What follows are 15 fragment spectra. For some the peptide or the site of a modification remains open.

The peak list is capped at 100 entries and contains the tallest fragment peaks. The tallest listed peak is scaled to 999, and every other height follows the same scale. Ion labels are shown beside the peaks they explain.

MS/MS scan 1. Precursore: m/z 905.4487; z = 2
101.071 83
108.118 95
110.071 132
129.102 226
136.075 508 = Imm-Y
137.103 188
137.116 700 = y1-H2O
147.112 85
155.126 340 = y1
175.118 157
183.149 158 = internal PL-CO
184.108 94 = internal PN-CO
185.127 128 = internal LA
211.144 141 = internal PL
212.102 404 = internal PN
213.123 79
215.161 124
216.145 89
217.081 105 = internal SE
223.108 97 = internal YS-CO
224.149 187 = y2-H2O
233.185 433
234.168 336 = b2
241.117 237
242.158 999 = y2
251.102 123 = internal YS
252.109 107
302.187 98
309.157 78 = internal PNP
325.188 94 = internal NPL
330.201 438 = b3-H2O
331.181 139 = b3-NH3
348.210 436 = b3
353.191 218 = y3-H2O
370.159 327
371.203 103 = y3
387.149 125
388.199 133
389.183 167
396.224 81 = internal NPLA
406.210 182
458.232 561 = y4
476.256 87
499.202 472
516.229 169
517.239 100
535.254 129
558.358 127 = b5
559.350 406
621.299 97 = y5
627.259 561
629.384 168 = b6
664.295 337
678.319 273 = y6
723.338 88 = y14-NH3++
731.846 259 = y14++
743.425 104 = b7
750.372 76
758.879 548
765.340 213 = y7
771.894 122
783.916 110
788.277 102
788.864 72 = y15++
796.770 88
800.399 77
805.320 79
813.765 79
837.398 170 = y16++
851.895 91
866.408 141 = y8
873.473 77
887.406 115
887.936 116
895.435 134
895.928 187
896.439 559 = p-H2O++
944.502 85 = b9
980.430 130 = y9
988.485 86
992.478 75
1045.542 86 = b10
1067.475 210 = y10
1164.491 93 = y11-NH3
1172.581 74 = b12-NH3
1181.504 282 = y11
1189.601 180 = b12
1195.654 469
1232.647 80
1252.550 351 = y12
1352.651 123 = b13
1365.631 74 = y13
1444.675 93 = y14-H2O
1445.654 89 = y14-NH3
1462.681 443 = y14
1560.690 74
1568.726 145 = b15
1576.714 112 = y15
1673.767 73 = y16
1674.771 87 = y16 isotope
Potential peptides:
* K(+8)PNPLANSNTSGYSESK(+8), probability 99%
Modified residues: a heavy SILAC label on K1 and a heavy SILAC label on K17; Mass error: -2.6 ppm; Share of listed intensity explained: 59%

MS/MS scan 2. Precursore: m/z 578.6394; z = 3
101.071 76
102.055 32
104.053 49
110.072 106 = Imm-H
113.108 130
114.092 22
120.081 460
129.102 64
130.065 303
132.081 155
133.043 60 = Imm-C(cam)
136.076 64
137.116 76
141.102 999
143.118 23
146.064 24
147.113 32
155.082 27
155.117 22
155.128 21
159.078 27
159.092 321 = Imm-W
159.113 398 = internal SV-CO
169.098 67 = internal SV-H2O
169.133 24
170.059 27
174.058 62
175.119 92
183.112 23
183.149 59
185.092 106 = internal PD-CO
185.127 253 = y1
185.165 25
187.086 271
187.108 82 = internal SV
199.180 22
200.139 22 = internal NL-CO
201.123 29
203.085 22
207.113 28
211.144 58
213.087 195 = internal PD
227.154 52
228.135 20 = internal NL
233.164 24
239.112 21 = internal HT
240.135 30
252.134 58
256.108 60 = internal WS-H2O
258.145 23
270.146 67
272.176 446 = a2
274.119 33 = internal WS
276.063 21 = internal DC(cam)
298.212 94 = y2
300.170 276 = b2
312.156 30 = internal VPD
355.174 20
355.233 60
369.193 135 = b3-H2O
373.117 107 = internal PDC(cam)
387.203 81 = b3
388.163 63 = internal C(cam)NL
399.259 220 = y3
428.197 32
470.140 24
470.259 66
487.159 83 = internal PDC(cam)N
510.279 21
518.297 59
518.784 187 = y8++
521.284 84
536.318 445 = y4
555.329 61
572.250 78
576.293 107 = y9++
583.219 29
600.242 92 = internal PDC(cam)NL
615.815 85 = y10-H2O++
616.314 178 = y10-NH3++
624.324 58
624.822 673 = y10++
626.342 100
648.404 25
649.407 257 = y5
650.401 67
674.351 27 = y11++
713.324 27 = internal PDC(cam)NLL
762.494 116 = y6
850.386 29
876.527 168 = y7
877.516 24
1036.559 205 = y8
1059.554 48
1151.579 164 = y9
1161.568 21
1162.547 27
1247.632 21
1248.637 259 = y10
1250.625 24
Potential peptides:
* LWSVPDC(cam)NLLHTLR(+10), probability 99%
Modified residues: carbamidomethylation on C7 and a heavy SILAC label on R14; Mass error: +0.3 ppm; Share of listed intensity explained: 58%

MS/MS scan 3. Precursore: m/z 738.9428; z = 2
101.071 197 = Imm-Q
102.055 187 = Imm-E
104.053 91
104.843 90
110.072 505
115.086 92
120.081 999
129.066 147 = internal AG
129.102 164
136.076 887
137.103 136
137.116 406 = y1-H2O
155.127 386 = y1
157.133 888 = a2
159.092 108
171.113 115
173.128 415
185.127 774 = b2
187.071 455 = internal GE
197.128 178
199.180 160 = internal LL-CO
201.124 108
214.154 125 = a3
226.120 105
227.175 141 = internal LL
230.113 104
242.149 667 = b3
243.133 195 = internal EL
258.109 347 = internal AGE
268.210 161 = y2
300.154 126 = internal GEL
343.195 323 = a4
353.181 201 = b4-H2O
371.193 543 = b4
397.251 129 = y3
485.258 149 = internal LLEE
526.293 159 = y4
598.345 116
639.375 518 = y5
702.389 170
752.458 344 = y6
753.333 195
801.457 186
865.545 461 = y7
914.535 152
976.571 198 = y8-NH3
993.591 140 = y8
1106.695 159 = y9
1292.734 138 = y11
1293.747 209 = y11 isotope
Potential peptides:
* LAGELQLLLEEIK(+8), probability 99%
Modified residues: a heavy SILAC label on K13; Mass error: +1.4 ppm; Share of listed intensity explained: 65%

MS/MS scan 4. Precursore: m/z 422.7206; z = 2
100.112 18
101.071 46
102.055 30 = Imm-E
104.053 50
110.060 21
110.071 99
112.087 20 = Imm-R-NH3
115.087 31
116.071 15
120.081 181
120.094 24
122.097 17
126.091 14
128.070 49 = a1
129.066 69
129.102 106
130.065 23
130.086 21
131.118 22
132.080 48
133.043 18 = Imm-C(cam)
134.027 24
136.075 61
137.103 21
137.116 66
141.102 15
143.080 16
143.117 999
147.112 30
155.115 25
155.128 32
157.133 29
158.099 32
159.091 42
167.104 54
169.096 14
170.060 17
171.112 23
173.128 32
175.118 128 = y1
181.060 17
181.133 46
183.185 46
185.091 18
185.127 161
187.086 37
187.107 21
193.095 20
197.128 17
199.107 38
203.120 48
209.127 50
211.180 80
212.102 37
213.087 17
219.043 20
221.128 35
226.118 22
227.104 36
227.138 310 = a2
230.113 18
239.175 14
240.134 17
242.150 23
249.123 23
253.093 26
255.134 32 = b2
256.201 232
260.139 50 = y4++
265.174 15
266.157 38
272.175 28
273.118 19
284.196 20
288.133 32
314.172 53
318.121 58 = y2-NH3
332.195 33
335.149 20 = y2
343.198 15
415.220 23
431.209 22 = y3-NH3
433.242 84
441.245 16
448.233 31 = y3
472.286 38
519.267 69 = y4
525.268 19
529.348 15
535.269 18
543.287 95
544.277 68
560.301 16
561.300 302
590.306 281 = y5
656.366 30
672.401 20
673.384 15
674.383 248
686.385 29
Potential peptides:
* (+26)-EVAALC(cam)R, probability 70%

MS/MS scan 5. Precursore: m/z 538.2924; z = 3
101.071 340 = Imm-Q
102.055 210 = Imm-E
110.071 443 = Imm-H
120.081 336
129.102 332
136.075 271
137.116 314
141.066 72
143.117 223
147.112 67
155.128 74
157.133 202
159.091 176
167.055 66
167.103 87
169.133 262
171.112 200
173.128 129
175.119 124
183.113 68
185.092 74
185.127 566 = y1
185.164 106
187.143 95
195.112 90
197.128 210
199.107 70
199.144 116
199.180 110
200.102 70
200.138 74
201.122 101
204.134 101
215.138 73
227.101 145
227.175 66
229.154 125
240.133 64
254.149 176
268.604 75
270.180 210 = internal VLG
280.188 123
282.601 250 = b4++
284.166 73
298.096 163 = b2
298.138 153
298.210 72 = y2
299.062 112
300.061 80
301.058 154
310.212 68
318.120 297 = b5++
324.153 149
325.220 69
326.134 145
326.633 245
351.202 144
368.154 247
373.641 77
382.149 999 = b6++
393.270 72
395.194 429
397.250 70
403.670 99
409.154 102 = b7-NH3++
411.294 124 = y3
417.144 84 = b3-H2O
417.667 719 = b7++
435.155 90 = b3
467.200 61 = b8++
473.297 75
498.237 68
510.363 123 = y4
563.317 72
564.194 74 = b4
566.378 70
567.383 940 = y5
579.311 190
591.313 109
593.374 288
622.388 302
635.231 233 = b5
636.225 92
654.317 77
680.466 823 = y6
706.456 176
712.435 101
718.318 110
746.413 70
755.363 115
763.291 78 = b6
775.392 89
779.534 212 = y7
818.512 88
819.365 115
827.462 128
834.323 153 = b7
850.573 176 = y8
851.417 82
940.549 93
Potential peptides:
* HC(cam)HEAQAVLGVLLR(+10), probability 99%
Modified residues: carbamidomethylation on C2 and a heavy SILAC label on R14; Mass error: +0.7 ppm; Share of listed intensity explained: 43%

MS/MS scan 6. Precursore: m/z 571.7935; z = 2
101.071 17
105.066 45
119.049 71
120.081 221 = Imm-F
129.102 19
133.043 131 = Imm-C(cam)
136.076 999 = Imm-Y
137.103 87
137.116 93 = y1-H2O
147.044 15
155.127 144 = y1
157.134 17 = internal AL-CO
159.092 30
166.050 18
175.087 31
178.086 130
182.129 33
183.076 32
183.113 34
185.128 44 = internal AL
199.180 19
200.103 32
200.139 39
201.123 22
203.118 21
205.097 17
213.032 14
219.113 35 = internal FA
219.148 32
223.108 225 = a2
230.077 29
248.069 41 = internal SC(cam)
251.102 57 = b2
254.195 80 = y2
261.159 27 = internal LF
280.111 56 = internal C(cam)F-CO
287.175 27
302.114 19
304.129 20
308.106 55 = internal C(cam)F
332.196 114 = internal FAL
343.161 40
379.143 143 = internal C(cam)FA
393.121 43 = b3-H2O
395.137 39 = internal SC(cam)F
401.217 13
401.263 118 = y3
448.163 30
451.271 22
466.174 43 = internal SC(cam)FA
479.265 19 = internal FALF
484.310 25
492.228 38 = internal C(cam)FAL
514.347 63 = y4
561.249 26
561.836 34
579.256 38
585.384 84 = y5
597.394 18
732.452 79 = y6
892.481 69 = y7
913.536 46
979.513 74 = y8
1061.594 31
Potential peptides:
* YSC(cam)FALFVK(+8), probability 99%
Modified residues: carbamidomethylation on C3 and a heavy SILAC label on K9; Mass error: +0.3 ppm; Share of listed intensity explained: 73%

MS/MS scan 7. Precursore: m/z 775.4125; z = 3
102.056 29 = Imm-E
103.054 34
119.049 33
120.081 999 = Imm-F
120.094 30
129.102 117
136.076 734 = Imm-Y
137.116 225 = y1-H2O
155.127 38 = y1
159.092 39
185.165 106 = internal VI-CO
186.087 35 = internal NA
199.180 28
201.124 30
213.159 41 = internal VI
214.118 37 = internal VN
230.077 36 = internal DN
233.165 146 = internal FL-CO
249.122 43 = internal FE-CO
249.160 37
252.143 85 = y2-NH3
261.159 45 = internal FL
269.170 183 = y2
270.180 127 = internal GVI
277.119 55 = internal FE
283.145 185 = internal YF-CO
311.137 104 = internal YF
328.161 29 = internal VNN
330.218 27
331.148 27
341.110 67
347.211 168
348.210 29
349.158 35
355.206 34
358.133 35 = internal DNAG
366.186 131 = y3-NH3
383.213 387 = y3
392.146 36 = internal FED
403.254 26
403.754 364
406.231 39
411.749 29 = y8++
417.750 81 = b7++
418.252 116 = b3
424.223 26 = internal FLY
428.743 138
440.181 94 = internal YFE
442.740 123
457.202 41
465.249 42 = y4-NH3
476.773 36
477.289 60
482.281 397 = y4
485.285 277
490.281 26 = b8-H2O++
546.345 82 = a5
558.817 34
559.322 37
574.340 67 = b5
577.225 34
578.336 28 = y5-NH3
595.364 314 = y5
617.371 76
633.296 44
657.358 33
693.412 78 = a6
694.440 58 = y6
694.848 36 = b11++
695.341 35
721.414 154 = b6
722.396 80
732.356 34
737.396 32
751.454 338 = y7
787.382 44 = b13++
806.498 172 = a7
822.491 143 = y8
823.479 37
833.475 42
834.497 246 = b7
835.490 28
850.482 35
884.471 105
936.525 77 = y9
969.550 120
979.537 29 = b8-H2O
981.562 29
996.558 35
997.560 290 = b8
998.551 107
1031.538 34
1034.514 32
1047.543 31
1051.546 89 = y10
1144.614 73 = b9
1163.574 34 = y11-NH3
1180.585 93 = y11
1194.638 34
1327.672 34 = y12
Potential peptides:
* R(+10)K(+8)DGVFLYFEDNAGVIVNNK(+8), probability 99%
Modified residues: a heavy SILAC label on R1, a heavy SILAC label on K2 and a heavy SILAC label on K20; Mass error: -0.6 ppm; Share of listed intensity explained: 71%

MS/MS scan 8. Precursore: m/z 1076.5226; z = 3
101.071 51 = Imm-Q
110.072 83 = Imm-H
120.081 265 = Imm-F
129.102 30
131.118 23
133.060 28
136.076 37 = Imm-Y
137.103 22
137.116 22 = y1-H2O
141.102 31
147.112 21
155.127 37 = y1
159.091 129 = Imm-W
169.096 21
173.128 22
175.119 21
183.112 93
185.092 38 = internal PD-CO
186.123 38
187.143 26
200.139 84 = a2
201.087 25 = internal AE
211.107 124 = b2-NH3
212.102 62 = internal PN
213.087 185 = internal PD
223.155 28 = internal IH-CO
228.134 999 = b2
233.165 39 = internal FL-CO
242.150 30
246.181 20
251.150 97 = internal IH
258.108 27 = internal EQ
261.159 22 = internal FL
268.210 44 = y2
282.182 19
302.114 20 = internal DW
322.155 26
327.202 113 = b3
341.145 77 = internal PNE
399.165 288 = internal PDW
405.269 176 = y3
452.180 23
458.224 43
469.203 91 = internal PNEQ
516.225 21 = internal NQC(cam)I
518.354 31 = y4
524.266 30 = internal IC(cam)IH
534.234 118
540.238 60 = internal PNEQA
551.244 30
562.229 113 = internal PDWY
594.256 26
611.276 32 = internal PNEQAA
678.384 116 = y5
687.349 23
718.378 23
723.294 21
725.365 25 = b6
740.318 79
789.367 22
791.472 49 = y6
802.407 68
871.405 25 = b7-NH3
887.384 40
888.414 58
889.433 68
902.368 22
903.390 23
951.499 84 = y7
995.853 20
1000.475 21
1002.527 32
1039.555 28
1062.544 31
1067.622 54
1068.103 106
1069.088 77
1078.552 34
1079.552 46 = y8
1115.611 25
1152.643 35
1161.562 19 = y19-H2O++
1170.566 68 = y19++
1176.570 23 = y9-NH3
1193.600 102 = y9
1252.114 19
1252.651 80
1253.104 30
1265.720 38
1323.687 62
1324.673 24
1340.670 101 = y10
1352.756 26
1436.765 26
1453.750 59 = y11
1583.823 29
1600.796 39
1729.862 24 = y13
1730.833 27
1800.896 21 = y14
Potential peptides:
* LNVPDWYPNEQAAEFLFNQC(cam)IC(cam)IHLK(+8), probability 99%
Modified residues: carbamidomethylation on C20, carbamidomethylation on C22 and a heavy SILAC label on K26; Mass error: +0.0 ppm; Share of listed intensity explained: 68%

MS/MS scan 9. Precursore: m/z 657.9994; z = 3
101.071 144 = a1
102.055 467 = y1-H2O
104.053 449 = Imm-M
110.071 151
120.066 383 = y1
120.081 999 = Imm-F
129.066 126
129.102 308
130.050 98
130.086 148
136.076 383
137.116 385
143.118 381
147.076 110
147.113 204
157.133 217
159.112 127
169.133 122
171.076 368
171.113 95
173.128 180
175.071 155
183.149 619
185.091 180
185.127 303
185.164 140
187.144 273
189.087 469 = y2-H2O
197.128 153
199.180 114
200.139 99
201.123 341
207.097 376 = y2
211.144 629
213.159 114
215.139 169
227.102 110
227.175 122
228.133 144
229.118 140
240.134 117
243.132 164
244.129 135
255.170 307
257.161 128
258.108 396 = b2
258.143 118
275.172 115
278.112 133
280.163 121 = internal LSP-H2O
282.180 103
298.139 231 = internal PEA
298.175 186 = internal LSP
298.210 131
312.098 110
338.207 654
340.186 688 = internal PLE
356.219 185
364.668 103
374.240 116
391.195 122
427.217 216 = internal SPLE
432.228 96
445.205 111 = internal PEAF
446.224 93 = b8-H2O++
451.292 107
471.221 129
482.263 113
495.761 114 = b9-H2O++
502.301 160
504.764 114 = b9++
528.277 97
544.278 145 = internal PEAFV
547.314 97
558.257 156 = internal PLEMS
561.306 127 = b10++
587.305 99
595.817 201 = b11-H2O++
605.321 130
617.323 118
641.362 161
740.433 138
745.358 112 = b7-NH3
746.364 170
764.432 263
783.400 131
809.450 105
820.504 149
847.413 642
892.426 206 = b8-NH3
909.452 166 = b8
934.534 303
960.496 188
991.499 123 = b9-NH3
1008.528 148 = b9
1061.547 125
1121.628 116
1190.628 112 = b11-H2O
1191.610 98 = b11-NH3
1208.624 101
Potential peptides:
* QEAK(+8)PEAFVLSPLEMSST, probability 90%
Modified residues: a heavy SILAC label on K4; Mass error: +0.7 ppm; Share of listed intensity explained: 34%

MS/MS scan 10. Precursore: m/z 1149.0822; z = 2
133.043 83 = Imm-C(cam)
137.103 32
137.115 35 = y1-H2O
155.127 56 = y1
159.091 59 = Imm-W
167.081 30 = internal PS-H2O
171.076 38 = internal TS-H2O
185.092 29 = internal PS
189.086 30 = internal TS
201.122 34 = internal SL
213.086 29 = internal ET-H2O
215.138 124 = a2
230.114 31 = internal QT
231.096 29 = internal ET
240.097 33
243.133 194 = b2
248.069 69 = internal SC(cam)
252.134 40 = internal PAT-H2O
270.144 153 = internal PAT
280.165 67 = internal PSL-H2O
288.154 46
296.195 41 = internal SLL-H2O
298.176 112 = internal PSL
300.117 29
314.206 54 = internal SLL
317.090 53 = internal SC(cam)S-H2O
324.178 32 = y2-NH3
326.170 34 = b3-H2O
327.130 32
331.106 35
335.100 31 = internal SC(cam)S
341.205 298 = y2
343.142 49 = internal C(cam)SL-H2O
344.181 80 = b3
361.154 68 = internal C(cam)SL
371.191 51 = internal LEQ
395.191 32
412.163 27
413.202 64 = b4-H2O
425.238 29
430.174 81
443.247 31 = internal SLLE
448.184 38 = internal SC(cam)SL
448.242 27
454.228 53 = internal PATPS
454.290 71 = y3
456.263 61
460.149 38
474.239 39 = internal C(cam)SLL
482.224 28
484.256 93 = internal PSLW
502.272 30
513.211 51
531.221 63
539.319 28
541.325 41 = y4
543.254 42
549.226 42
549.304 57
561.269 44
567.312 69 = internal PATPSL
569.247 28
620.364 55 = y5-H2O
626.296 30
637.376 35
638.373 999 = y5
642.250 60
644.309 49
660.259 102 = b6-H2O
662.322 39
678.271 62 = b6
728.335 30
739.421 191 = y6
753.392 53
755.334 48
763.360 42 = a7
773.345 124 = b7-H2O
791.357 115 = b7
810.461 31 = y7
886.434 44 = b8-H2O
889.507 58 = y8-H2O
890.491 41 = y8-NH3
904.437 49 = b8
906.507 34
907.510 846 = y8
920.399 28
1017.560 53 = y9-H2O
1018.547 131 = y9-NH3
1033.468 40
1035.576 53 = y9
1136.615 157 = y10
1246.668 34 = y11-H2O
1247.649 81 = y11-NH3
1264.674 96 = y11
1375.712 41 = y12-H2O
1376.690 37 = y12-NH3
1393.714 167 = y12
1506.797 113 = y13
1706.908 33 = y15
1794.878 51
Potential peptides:
* IETSC(cam)SLLEQTQPATPSLWK(+8), probability 99%
Modified residues: carbamidomethylation on C5 and a heavy SILAC label on K20; Mass error: -0.1 ppm; Share of listed intensity explained: 82%

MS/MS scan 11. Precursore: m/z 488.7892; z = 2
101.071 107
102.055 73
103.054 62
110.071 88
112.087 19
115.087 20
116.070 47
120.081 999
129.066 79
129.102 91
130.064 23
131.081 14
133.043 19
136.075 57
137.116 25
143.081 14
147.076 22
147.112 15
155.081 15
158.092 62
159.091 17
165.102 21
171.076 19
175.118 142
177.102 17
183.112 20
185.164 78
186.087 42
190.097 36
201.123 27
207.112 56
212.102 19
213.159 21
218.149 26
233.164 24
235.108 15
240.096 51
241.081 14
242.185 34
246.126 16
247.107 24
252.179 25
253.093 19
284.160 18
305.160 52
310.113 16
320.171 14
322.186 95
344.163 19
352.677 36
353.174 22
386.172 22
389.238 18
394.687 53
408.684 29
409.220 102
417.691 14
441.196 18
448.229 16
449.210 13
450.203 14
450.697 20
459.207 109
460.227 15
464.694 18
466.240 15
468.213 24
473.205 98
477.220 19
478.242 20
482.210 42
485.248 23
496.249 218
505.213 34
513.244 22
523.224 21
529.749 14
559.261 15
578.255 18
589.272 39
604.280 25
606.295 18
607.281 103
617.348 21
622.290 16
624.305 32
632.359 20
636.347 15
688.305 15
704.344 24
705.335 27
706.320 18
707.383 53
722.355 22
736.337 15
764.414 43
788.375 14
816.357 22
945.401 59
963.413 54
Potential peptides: unidentified

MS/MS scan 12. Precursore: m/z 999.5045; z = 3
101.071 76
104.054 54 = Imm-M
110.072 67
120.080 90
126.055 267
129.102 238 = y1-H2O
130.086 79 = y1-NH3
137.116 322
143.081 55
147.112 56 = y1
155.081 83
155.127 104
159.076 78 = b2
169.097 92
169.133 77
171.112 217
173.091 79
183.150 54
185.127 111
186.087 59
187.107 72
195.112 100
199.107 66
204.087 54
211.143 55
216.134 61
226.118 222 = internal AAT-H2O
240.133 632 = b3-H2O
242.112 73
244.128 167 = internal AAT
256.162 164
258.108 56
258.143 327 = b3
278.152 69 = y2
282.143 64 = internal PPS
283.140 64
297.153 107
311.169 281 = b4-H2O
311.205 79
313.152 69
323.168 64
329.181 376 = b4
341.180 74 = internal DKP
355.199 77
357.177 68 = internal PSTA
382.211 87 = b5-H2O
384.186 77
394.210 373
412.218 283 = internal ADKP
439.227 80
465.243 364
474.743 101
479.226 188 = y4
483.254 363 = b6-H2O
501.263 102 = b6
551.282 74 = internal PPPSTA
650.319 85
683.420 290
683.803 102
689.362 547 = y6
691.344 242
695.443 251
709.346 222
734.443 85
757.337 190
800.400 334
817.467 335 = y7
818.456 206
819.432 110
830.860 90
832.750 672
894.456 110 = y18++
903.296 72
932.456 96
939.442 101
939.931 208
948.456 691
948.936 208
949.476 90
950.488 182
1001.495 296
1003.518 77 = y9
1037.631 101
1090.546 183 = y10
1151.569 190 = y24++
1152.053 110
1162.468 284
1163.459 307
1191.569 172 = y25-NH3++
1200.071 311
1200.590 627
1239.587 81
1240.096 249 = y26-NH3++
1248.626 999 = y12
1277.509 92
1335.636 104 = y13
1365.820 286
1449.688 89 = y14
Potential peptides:
* ASVAATPPPSTASAPAAVNSSASADKPLSNMK, probability 99%
Modified residues: none; Mass error: -0.1 ppm; Share of listed intensity explained: 39%

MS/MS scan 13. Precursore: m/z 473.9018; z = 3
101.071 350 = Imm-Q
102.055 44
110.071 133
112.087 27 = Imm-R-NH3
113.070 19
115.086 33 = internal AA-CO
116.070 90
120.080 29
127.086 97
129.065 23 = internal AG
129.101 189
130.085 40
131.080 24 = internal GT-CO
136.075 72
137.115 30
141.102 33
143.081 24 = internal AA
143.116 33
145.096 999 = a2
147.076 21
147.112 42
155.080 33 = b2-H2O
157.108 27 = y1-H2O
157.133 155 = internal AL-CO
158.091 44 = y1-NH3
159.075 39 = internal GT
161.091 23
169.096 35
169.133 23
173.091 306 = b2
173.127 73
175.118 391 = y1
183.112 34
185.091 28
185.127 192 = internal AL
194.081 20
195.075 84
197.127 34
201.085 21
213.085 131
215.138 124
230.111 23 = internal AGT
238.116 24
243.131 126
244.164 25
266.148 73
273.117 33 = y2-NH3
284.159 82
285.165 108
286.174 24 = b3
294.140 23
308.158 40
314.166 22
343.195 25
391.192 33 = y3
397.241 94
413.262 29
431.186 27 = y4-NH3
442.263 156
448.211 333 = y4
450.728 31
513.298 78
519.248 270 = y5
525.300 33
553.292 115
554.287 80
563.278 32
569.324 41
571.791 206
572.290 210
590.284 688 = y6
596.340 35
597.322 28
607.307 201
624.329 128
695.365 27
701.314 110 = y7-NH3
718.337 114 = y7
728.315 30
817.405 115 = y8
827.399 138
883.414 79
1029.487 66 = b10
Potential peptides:
* TALE(cam)MVQAAGTDR, probability 60%
* TALEM(cam)VQAAGTDR, probability 20%
* (cam)-TALEMVQAAGTDR, probability 5%
The doubt is over which residue is modified.

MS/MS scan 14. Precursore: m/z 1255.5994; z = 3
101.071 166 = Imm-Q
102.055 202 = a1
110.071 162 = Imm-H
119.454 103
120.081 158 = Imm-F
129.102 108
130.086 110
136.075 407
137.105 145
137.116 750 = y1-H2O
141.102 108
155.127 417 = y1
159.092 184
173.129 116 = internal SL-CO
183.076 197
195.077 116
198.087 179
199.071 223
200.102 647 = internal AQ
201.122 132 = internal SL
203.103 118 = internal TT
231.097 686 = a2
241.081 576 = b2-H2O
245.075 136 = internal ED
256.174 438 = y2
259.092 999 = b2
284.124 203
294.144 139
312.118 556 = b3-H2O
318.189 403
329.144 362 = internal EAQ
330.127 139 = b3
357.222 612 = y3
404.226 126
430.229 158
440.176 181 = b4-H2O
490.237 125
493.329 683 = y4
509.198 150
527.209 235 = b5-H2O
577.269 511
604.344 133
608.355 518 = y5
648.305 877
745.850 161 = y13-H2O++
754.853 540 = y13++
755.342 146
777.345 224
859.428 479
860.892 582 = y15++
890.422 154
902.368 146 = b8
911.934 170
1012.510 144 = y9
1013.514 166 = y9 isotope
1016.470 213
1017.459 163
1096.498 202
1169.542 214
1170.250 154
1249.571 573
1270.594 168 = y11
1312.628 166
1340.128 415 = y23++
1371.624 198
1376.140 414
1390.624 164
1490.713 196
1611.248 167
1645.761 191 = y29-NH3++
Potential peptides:
* EEAQSLEDLAGFK(+8)ELFQTPDHTEESTTDDK(+8)TTK(+8), probability 90%
Modified residues: a heavy SILAC label on K13, a heavy SILAC label on K30 and a heavy SILAC label on K33; Mass error: +3.0 ppm; Share of listed intensity explained: 57%

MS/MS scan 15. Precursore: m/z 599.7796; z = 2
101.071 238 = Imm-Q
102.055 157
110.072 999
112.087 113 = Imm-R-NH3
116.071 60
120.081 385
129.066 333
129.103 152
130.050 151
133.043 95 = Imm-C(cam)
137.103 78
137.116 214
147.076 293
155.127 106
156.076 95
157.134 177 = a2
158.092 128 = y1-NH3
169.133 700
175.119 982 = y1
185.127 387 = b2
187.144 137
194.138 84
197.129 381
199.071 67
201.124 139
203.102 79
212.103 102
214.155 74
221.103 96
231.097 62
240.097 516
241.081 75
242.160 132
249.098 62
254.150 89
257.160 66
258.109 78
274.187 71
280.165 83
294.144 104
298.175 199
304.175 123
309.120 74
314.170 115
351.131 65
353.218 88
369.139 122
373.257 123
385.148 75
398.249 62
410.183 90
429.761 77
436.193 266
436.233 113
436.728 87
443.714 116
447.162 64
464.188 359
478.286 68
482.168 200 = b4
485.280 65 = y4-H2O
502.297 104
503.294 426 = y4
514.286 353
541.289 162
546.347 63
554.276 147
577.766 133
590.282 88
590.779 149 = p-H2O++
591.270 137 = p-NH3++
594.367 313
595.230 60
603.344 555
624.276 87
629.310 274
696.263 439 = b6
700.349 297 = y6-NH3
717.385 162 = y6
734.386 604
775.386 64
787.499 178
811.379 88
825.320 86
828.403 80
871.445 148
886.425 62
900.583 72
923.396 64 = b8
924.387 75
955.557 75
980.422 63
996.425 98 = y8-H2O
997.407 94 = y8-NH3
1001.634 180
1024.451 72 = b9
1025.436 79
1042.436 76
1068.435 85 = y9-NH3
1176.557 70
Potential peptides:
* LAC(cam)DVDQVTR plus a sodium ion in place of a proton (+21.982 Da), site not determined, probability 90%

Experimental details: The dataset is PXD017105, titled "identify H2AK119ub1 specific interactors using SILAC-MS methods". Biological source: Homo sapiens. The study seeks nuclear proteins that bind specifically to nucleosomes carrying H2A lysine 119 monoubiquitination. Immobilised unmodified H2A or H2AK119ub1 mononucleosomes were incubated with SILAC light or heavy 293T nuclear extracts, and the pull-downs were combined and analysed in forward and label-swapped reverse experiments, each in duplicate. Recorded for this sample: strain: HEK293T; material: nuclear extract pull-down; extract: mononucleosome pull-down, in-gel digest; bait: H2AK119ub1 mononucleosome and unmodified H2A mononucleosome mixed. The proteins had been digested by trypsin. Spectra were recorded on Q Exactive using HCD fragmentation.